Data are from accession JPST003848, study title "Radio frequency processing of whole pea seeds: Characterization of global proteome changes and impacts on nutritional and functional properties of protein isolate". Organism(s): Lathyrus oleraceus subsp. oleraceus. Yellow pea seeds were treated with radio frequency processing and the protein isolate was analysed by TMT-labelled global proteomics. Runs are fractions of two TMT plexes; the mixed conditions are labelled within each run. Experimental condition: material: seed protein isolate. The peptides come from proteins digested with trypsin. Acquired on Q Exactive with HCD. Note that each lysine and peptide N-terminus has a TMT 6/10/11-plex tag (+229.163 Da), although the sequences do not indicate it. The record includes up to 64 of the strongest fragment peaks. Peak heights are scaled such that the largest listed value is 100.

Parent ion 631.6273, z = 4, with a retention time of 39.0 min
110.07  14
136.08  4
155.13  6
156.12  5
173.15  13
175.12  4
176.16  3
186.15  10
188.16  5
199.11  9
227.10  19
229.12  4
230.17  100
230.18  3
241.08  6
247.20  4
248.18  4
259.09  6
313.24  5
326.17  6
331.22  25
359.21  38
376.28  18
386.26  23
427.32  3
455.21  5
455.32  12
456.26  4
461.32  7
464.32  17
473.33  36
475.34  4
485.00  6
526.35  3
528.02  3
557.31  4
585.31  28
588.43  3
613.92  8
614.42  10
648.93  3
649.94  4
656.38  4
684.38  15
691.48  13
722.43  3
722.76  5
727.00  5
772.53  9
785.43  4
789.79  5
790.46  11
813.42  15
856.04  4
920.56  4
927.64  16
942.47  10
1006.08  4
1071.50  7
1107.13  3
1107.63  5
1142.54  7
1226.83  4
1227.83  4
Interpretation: EPEVEEEAPKPKPK
Certainty: confident, 99%
Mods: only the fixed ones
Mass error: +1.3 ppm
Intensity explained: 72%
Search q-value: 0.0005
Species: Pisum sativum
Residues the ladder does not order: P9-K10, P11-K12
Peak annotations:
110.07  14 (?)
136.08  4 (?)
155.13  6 (?)
156.12  5 (?)
173.15  13 (?)
175.12  4 (?)
176.16  3 (?)
186.15  10 (?)
188.16  5 (?)
199.11  9 (int(PE-CO))
227.10  19 (int(PE))
229.12  4 (int(EV))
230.17  100 (intact tag)
230.18  3 (?)
241.08  6 (int(EE-H2O))
247.20  4 (?)
248.18  4 (?)
259.09  6 (int(EE))
313.24  5 (?)
326.17  6 (int(PEV))
331.22  25 (a1)
359.21  38 (b1)
376.28  18 (y1)
386.26  23 (?)
427.32  3 (?)
455.21  5 (int(PEVE))
455.32  12 (y2-H2O)
456.26  4 (b2)
461.32  7 (y6+++)
464.32  17 (y4++)
473.33  36 (y2)
475.34  4 (?)
485.00  6 (y7+++)
526.35  3 (int(APK))
528.02  3 (y8+++)
557.31  4 (a3)
585.31  28 (b3)
588.43  3 (?)
613.92  8 (?)
614.42  10 (?)
648.93  3 (?)
649.94  4 (?)
656.38  4 (a4)
684.38  15 (b4)
691.48  13 (y6++)
722.43  3 (y13+++)
722.76  5 (y13+++ M+1)
727.00  5 (y7++)
772.53  9 (?)
785.43  4 (a5)
789.79  5 (?)
790.46  11 (?)
813.42  15 (b5)
856.04  4 (y9++)
920.56  4 (y10++)
927.64  16 (y4)
942.47  10 (b6)
1006.08  4 (?)
1071.50  7 (b7)
1107.13  3 (?)
1107.63  5 (?)
1142.54  7 (b8)
1226.83  4 (?)
1227.83  4 (?)